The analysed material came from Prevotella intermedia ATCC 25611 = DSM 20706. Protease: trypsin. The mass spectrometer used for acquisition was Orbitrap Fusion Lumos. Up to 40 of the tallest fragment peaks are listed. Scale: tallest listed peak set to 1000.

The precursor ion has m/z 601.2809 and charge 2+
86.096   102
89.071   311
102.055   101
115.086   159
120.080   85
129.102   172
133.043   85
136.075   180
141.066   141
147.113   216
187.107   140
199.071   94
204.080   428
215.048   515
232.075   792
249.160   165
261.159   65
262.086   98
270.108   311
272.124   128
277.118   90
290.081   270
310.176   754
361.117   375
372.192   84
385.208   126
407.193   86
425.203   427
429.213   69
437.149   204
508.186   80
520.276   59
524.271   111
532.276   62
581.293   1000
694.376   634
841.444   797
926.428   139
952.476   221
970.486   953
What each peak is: 581.293 -> y5, 970.486 -> y8, 841.444 -> y7, 232.075 -> b2, 310.176 -> y2, 694.376 -> y6, 204.080 -> a2, 425.203 -> y3, 361.117 -> b3, 290.081 -> internal C(+57.02)E, 952.476 -> y8-H2O, 147.113 -> y1, 437.149 -> internal C(+57.02)EF, 136.075 -> imm(Y), 129.102 -> y1-H2O, 272.124 -> internal GVD, 385.208 -> internal LGVD, 524.271 -> y4, 86.096 -> imm(L/I), 102.055 -> imm(E), 262.086 -> internal C(+57.02)E-CO, 277.118 -> internal EF, 407.193 -> y3-H2O, 120.080 -> imm(F), 133.043 -> imm(C(cam)), 508.186 -> b4, 261.159 -> internal FL
Ranked matches:
- AC(+57.02)EFLGVDYK, 0.99
Modified residues: carbamidomethylation on C2
Formula: C54H80N12O17S
Precursor mass error: -1.1 ppm
Share of listed intensity explained: 79%
Protein match: Acetate kinase (ackA, A0A1P8JJ29)
Position in protein: 191-200
Observed mass: 1200.547 Da